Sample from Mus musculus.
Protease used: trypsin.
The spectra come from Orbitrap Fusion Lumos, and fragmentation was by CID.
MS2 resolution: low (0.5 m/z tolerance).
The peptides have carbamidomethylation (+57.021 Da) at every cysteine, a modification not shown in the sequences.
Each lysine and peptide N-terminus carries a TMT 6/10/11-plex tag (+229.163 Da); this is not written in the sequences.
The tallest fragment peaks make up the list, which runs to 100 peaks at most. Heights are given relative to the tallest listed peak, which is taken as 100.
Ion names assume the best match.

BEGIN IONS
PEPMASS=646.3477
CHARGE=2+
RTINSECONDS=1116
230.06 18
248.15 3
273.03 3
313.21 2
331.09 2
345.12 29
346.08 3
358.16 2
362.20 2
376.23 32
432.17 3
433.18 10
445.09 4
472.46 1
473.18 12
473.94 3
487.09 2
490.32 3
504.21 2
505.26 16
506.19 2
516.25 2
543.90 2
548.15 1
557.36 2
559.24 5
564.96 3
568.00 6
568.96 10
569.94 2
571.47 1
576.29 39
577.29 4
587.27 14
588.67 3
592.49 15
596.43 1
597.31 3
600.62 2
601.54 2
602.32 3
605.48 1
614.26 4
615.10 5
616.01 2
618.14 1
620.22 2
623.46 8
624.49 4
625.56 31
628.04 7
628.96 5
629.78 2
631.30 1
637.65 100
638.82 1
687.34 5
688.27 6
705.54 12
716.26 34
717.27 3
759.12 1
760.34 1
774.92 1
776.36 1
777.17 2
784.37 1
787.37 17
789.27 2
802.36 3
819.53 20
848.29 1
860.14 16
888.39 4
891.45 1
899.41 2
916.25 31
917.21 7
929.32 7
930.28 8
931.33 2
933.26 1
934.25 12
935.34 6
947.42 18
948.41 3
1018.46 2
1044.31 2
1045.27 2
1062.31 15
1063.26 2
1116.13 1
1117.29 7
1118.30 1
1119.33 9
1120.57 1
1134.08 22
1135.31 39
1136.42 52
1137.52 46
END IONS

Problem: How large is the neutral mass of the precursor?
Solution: Applying (m/z − 1.00728) × 2 yields 1290.681 Da.

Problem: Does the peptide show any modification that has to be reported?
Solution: None to report.

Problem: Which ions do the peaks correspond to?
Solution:
b1	345.12
y1-H2O	358.16
y1	376.23
b2	473.18
y2	505.26
y2+i	506.19
y3	576.29
y3+i	577.29
b3	587.27
precursor-H2O(2+)	637.65
y4-H2O	687.34
y4	705.54
b4	716.26
b4+i	717.27
b5	787.37
y5-NH3	802.36
y5	819.53
a6	888.39
b6	916.25
b6+i	917.21
y6	947.42
y6+i	948.41

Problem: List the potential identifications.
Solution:
  DQNEAEK (secure)

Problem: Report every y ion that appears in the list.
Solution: y1, y2, y3, y4, y5 and y6.